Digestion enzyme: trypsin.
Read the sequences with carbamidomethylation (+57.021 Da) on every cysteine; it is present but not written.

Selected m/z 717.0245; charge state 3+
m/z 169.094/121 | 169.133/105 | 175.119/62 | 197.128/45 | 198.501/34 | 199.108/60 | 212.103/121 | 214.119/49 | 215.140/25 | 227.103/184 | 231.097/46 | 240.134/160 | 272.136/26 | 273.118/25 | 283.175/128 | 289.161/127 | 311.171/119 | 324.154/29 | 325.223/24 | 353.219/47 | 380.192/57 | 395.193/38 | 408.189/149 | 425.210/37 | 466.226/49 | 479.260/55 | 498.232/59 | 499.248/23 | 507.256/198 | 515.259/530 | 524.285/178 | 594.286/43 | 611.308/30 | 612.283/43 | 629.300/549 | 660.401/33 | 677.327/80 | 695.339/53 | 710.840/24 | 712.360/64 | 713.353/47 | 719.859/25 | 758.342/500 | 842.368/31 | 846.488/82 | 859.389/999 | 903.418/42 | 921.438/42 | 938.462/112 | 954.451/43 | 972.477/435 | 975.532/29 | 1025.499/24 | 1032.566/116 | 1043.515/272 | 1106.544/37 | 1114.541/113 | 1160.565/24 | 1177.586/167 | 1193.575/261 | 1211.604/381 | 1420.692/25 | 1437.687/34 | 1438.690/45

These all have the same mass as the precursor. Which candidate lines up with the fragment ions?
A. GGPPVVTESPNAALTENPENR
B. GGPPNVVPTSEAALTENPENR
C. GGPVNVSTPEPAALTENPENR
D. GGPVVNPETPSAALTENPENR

Answer: C (GGPVNVSTPEPAALTENPENR).

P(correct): 99%
Peak identities: internal PV-CO = 169.133, y1 = 175.119, internal PV = 197.128, internal TP = 199.108, b3 = 212.103, internal VN = 214.119, internal LT = 215.140, internal PE = 227.103, internal TE = 231.097, internal PAA = 240.134, y2-NH3 = 272.136, a4 = 283.175, y2 = 289.161, b4 = 311.171, internal PEP = 324.154, internal PAAL = 353.219, internal PEPA = 395.193, b5-NH3 = 408.189, b5 = 425.210, internal PEPAA = 466.226, y4-NH3 = 498.232, b6-NH3 = 507.256, y4 = 515.259, b6 = 524.285, b7-NH3 = 594.286, b7 = 611.308, y5-NH3 = 612.283, y5 = 629.300, b8-NH3 = 695.339, y13-NH3(2+) = 710.840, b8 = 712.360, y6 = 758.342, y7-NH3 = 842.368, y7 = 859.389, b10-NH3 = 921.438, b10 = 938.462, y8-H2O = 954.451, y8 = 972.477, y9-H2O = 1025.499, y9 = 1043.515, b12 = 1106.544, y10 = 1114.541, b13-NH3 = 1160.565, b13 = 1177.586, y11-H2O = 1193.575, y11 = 1211.604, y13-NH3 = 1420.692, y13 = 1437.687, y13+i = 1438.690